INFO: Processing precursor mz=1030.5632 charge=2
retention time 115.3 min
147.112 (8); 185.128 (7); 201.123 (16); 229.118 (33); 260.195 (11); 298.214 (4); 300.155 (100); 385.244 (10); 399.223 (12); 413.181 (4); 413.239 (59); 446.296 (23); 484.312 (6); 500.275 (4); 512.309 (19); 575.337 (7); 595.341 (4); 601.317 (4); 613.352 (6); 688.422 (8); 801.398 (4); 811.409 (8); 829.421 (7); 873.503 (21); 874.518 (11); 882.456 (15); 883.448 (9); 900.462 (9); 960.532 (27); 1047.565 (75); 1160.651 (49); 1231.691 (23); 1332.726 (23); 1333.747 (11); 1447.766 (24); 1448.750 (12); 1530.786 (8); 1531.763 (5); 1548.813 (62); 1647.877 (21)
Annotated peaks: [(147.112, "y1"), (185.128, "IA internal"), (201.123, "a2"), (229.118, "b2"), (260.195, "y2"), (298.214, "IAL internal"), (300.155, "b3"), (385.244, "a4"), (413.239, "b4"), (446.296, "y4"), (484.312, "a5"), (512.309, "b5"), (575.337, "y5"), (595.341, "b6-H2O"), (613.352, "b6"), (688.422, "y6"), (811.409, "b8-H2O"), (829.421, "b8"), (873.503, "y8"), (882.456, "b9-H2O"), (900.462, "b9"), (960.532, "y9"), (1047.565, "y10"), (1160.651, "y11"), (1231.691, "y12"), (1332.726, "y13"), (1447.766, "y14"), (1530.786, "y15-H2O"), (1531.763, "y15-NH3"), (1548.813, "y15"), (1647.877, "y16")]
Call: DIALVTDTAISSGQLESVIK
Confidence: near certain, 99%
Molecular formula: C89H154N22O33; Theoretical neutral mass: 2059.1049 Da; Error: +3.4 ppm; Bond coverage: 16 of 19; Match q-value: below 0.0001; Measured neutral mass: 2059.112 Da

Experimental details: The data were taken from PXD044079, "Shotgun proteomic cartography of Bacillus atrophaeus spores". The biological material was derived from Bacillus atrophaeus ATCC 9372. Proteolysis: trypsin. Spectra were acquired on Q Exactive HF.